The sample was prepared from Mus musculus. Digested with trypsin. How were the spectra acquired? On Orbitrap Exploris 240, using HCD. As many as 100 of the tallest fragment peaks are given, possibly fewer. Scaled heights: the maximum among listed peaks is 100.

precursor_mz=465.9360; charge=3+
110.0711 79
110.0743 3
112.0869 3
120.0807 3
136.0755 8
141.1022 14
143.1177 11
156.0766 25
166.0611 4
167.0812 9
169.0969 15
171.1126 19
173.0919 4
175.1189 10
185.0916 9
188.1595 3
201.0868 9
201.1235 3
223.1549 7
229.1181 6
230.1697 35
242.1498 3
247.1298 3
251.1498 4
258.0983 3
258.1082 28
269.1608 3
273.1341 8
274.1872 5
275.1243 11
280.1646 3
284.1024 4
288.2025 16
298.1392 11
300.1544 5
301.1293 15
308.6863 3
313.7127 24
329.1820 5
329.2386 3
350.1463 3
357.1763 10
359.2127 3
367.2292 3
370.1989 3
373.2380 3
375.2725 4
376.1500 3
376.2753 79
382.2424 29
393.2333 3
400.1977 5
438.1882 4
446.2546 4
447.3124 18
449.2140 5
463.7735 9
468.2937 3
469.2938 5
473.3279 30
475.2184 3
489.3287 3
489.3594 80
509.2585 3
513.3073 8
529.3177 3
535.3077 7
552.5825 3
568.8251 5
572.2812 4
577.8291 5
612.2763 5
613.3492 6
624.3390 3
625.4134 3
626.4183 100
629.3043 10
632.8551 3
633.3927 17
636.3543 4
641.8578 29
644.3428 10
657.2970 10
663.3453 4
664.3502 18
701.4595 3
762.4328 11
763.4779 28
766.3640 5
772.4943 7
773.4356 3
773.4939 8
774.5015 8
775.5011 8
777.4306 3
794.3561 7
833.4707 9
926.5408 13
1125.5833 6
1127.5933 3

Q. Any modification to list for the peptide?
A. Yes (a TMT 6/10/11-plex tag on K10).

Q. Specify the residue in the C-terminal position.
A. It is lysine (K).

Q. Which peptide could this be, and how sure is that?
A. IGAEVYHHLK(+229.16)
Posterior probability: 0.99

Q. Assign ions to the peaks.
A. 110.0711 (Imm-H); 136.0755 (Imm-Y); 143.1177 (a2); 171.1126 (b2); 173.0919 (int(AE-CO)); 201.0868 (int(AE)); 201.1235 (int(EV-CO)); 223.1549 (int(HL-CO)); 229.1181 (int(EV)); 230.1697 (tag ion); 242.1498 (b3); 247.1298 (int(HH-CO)); 251.1498 (int(HL)); 258.1082 (int(GAE)); 273.1341 (int(YH-CO)); 275.1243 (int(HH)); 300.1544 (int(AEV)); 301.1293 (int(YH)); 313.7127 (y3(2+)); 357.1763 (int(GAEV)); 376.2753 (y1); 382.2424 (y4(2+)); 400.1977 (int(VYH)); 438.1882 (int(YHH)); 463.7735 (y5(2+)); 489.3594 (y2); 513.3073 (y6(2+)); 568.8251 (y7-H2O(2+)); 577.8291 (y7(2+)); 613.3492 (y8(2+)); 626.4183 (y3); 632.8551 (y9-H2O(2+)); 641.8578 (y9(2+)); 763.4779 (y4); 926.5408 (y5)

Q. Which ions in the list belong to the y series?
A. y1, y2, y3, y4, y5, y6, y7, y8 and y9.